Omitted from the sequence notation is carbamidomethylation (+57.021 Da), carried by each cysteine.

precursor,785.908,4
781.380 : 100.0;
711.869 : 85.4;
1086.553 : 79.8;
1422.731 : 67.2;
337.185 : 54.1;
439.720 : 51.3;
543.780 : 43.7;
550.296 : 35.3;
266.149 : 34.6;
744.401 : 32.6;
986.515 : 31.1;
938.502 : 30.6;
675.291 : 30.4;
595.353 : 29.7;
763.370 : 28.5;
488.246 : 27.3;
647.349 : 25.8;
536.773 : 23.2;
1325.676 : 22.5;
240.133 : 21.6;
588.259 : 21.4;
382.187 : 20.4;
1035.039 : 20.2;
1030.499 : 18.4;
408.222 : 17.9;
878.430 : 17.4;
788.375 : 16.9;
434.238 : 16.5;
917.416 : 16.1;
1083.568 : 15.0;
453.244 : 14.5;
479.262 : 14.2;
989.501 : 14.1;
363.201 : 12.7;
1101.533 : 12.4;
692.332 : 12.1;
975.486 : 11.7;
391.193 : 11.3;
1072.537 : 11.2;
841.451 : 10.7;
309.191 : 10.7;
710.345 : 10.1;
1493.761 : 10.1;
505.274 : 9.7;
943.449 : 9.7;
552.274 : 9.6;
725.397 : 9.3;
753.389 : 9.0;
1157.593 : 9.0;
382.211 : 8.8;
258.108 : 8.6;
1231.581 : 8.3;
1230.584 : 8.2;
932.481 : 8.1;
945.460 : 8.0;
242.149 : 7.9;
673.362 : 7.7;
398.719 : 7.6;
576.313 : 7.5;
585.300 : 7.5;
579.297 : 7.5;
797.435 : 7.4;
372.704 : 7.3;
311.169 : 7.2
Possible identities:
  AAGPSPAASAPPPPPPAAAAAPPAAPGSSYPTHLK (90%)
Modified residues: none
Elemental formula: C143H218N38O42
Calculated monoisotopic mass: 3139.6091 Da
Cleavages seen: 15 of 34
Protein's organism: Sparus aurata
Precursor neutral mass: 3139.603 Da
Order taken from the database: A1-A7, A8-S9, P15-A20, P23-A24, S28-Y30, P31-K35
Ions assigned: 781.380 b10, 711.869 y14^2, 1086.553 y10, 1422.731 y14, 337.185 int(PPAA), 543.780 y10^2, 266.149 int(APP), 986.515 y21^2, 595.353 y5, 763.370 b10-H2O, 1325.676 y13, 240.133 int(PAA), 1035.039 y22^2, 408.222 int(PPAAA), 878.430 b11, 434.238 int(PPPAA), 1083.568 y23^2, 453.244 int(PAAAAA), 479.262 int(PPAAAA), 989.501 y9, 363.201 int(APPP), 692.332 b9-H2O, 975.486 b12, 1072.537 b13, 710.345 b9, 1493.761 y15, 505.274 int(PPPAAA), 552.274 b7, 753.389 a10, 1157.593 y11, 932.481 y8, 579.297 y11^2, 311.169 int(PAAA)

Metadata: The sample analysed here came from Sparus aurata. Recorded for this sample: material: skin mucus; treatment: hypoxia. The digest was prepared with trypsin. The experiment used Q Exactive as its mass spectrometer.